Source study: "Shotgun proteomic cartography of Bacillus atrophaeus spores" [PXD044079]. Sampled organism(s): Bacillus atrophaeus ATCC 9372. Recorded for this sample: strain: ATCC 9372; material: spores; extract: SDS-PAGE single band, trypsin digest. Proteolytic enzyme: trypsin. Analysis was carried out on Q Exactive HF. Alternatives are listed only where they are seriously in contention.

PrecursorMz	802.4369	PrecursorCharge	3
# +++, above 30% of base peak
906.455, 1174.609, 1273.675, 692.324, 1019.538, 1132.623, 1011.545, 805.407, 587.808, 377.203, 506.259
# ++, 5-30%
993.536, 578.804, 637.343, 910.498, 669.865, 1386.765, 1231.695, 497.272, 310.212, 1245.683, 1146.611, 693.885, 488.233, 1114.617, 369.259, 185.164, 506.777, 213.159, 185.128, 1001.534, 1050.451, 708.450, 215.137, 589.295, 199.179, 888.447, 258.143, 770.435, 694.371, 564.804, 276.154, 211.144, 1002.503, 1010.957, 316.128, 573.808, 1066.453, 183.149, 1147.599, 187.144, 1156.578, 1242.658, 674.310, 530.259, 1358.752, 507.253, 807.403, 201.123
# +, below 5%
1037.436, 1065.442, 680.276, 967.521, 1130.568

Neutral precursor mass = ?
2404.289 Da, found by subtracting 1.00728 from the m/z and multiplying the difference by 3.

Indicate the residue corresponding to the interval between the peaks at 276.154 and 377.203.
With a residue mass of 101.048, threonine (T) matches the gap of 101.049.

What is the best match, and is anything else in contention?
VLRPIESDTYVILTLWETEK - secure

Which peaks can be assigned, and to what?
183.149 [int. PI-28], 185.164 [a2], 187.144 [int. LT-28], 211.144 [int. PI], 213.159 [b2], 215.137 [int. LT], 258.143 [y2-18], 276.154 [y2], 316.128 [int. WE], 369.259 [b3], 377.203 [y3], 488.233 [y4-18], 497.272 [b9-18(2+)], 530.259 [int. TLWE], 578.804 [b10-18(2+)], 587.808 [b10(2+)], 637.343 [b11(2+)], 674.310 [y5-18], 692.324 [y5], 693.885 [b12(2+)], 805.407 [y6], 888.447 [y7-18], 906.455 [y7], 910.498 [b8], 993.536 [b9-18], 1001.534 [y8-18], 1002.503 [y8-17], 1011.545 [b9], 1019.538 [y8], 1114.617 [y9-18], 1132.623 [y9], 1146.611 [a10], 1174.609 [b10], 1231.695 [y10], 1245.683 [a11], 1273.675 [b11], 1386.765 [b12]

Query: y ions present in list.
y2, y3, y5, y6, y7, y8, y9 and y10.

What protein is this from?
ABM domain-containing protein (BATR1942_02675, A0ABM5LUL3), residues 104 to 123.

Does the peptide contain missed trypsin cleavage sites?
The peptide contains none.